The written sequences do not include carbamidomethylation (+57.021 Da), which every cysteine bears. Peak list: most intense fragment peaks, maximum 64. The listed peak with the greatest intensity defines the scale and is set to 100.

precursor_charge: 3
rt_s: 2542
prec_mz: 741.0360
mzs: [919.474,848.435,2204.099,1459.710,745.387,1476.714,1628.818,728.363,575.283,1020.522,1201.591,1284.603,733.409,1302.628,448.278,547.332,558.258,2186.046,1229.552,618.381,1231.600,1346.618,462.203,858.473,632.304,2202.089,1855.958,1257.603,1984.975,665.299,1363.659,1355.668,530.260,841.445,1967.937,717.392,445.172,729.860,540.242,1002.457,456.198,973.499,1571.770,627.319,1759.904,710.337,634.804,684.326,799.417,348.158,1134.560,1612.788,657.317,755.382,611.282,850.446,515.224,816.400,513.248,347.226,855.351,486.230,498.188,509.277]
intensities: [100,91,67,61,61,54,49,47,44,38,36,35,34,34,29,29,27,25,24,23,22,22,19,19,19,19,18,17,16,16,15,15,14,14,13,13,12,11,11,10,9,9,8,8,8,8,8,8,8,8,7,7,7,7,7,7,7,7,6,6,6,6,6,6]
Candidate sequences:
1. FAENLGILDNNTADDAVTTVK | very strong
Explained intensity: 68%; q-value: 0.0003; Taxon: Flavobacterium johnsoniae; Termini: one end was not made by the enzyme
Fragment annotation: 919.47 is y9, 848.44 is y8, 1459.71 is y14-NH3, 745.39 is b7, 1476.71 is y14, 1628.82 is y16-H2O, 728.36 is b7-NH3, 575.28 is b5, 1020.52 is y10, 1201.59 is b11, 733.41 is y7, 1302.63 is b12, 448.28 is y4, 558.26 is b5-NH3, 618.38 is y6, 1346.62 is y13-NH3, 462.20 is b4, 858.47 is b8, 632.30 is b6, 1855.96 is y18-H2O, 1984.98 is y19-H2O, 1355.67 is b13-H2O, 841.45 is b8-NH3, 717.39 is a7, 445.17 is b4-NH3, 729.86 is y14-H2O++, 973.50 is b9, 1759.90 is y17, 348.16 is b3, 1134.56 is y11, 347.23 is y3

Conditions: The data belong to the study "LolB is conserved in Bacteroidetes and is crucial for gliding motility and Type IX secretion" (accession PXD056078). Sample source (organism): Flavobacterium johnsoniae. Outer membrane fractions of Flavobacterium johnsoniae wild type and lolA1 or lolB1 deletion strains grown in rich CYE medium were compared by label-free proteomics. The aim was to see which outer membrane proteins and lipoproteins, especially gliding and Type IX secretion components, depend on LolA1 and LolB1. Digestion protease: trypsin. The experiment used timsTOF Pro as its mass spectrometer.